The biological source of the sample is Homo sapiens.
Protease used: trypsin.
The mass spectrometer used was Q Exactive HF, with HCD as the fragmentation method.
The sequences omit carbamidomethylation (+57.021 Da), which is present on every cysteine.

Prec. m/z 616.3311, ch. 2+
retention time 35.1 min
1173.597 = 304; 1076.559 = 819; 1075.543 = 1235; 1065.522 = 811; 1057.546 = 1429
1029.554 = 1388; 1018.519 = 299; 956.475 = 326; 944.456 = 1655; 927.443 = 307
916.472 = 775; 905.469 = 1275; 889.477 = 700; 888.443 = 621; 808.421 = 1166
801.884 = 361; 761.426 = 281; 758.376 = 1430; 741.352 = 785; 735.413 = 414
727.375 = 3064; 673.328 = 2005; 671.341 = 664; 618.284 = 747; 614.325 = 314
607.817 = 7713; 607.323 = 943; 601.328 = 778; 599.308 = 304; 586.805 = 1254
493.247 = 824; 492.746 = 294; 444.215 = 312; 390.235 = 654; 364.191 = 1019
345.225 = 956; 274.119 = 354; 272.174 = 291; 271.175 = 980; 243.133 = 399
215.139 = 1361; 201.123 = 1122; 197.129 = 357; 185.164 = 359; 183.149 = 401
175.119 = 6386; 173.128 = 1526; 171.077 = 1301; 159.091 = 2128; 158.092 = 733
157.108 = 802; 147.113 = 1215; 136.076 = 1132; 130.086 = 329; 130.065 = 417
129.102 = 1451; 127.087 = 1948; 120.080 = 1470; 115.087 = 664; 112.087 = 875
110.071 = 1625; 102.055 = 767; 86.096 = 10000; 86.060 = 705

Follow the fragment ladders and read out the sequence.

The precursor at m/z 616.3311, charge 2+, has a neutral mass of 1230.648 Da.

y series read C-terminus first; origin at water plus a proton (19.018):
y1 175.119: +156.101 = R
y 761.426: +586.307 = unidentified residues
y 889.477: +128.051 = Q
y 1018.519: +129.042 = E
y 1075.543: +57.024 = G
From the last y ion up to MH+: 156.11 = R

b-ion series, N-terminus onward, starting at 1.007 (a proton):
b 671.341: +670.334 = unidentified residues
b 758.376: +87.035 = S
b 944.456: +186.080 = W
b 1057.546: +113.090 = L/I
Last b ion to whole peptide (MH+, less water): 156.10 = R

Across the two ladders, b 671.341 to the complement of y 761.426: 200.10 = a gap, perhaps L/I + S, or T + V

So far the sequence reads RGEQ{200.10}SWLR, with masses in place of the unread parts. L = Leu or Ile.

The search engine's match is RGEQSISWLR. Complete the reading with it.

- SI: calculated 200.116, observed 200.10
The peptide's calculated mass is 1230.647 Da.

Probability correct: 0.99
Assignments:
Imm-L/I: 86.096
precursor-NH3 2+: 607.817
y1: 175.119
Imm-W: 159.091
b8: 944.456
internal SI-CO: 173.128
b7: 758.376
b9: 1057.546
y9: 1075.543
internal SI: 201.123
y2-NH3: 271.175
precursor-H2O 2+: 607.323
Imm-R-NH3: 112.087
y1-H2O: 157.108
b7-NH3: 741.352
Imm-E: 102.055
y1-NH3: 158.092
y7: 889.477
b6: 671.341
internal SW: 274.119
b8-NH3: 927.443
y8: 1018.519
y6: 761.426